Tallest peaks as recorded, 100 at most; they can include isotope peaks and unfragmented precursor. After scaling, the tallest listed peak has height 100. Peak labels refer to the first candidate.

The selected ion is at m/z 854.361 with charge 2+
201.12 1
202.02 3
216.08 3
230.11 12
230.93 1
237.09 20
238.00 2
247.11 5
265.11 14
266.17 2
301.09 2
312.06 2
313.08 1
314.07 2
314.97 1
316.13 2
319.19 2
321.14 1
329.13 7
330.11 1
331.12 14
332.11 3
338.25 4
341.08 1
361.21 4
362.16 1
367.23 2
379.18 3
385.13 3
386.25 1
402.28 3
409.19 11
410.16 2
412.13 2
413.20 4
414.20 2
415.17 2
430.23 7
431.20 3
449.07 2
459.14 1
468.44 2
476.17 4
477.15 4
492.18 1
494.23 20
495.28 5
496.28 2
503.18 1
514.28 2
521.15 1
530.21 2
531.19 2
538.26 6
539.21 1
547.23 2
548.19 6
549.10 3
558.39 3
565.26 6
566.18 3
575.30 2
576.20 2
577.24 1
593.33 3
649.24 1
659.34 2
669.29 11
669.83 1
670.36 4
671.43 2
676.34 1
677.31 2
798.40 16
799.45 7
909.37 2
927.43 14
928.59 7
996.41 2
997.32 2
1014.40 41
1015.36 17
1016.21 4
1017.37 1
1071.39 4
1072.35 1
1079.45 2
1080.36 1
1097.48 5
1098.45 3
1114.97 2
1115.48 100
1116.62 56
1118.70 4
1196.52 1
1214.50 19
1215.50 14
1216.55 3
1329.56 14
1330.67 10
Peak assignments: 338.25: y2 +YR, 409.19: y3 +A, 538.26: y4 +E, 669.29: y5 +M, 798.40: y6 +E, 927.43: y7 +E, 1014.40: y8 +S, 1115.48: y9 +T, 558.39: y9^2, 1214.50: y10 +V, 1329.56: y11 +D, 265.11: b2 +YT, 379.18: b3 +N, 494.23: b4 +D, 593.33: b5 +V, 996.41: y8-H2O, 1097.48: y9-H2O, 247.11: b2-H2O, 361.21: b3-H2O, 476.17: b4-H2O, 575.30: b5-H2O, 237.09: a2, 565.26: a5, 410.16: y3 isotope, 495.28: b4 isotope, 539.21: y4 isotope, 799.45: y6 isotope, 928.59: y7 isotope, 1015.36: y8 isotope, 1116.62: y9 isotope, 1215.50: y10 isotope, 1330.67: y11 isotope
Peptide call: YTNDVTSEEMEAYR
Confidence: almost certain
PTMs: none
Molecular formula: C71H106N18O29S
Matched intensity: 72%
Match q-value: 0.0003
Observed mass: 1706.707 Da
Cleavage: one end was not made by the enzyme

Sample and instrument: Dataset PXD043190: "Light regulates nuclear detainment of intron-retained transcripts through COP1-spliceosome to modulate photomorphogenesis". The sample is from Arabidopsis thaliana. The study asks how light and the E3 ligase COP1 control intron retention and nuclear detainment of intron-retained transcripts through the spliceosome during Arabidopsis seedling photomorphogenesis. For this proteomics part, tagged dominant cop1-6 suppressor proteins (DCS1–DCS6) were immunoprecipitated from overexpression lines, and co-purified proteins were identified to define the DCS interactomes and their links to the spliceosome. Sample details: genotype: DCS5 overexpression (YFP tag); treatment: immunoprecipitation bait DCS5 (YFP tag). The protease here was trypsin. Instrument: Orbitrap Fusion; fragmentation: HCD. Expect fragment mass errors of up to 0.5 m/z.